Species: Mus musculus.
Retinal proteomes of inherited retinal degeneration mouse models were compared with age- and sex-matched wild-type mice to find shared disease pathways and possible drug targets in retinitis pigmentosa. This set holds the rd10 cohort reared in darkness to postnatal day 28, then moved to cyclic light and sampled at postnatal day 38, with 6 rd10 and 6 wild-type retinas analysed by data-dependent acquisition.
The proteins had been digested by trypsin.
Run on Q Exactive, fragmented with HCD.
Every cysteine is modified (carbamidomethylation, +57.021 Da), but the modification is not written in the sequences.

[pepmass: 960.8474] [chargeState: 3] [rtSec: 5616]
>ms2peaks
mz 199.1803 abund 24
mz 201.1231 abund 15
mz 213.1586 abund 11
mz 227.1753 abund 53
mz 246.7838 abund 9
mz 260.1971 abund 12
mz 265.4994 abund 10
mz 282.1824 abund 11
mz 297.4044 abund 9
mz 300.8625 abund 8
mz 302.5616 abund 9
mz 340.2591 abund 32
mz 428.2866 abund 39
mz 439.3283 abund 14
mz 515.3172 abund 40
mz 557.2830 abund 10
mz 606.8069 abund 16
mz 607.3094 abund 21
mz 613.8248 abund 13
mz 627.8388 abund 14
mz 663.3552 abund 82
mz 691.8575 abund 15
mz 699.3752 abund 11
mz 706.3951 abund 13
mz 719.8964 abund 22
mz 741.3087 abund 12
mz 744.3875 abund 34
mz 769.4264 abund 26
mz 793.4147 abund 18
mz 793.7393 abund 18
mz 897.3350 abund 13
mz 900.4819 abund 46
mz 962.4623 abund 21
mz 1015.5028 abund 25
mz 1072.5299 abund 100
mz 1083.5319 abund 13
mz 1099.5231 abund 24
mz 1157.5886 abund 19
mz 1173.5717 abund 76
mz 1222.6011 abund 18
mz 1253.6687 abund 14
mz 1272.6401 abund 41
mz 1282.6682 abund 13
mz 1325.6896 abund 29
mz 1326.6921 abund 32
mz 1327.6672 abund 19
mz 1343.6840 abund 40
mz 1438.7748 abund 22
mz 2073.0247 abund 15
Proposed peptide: LIIVEGCQRQGAIVAVTGDGVNDSPALK 0.99
Chemical formula: C123H210N36O41S
Measured neutral mass: 2879.520 Da
Residues whose order the peaks leave open: E5-G11, G20-V21, N22-D23, P25-A26, L27-K28
Assignments:
199.1803,a2
201.1231,VT internal
213.1586,IV internal
227.1753,b2
260.1971,y2
282.1824,PAL internal
340.2591,b3
428.2866,y4
439.3283,b4
515.3172,y5
627.8388,b11^2
663.3552,b12^2
719.8964,b13^2
744.3875,y7
769.4264,b14^2
900.4819,y9
1015.5028,y10
1072.5299,y11
1173.5717,y12
1272.6401,y13
1325.6896,b12
1326.6921,b12 13C
1327.6672,y26^2
1343.6840,y14
1438.7748,b13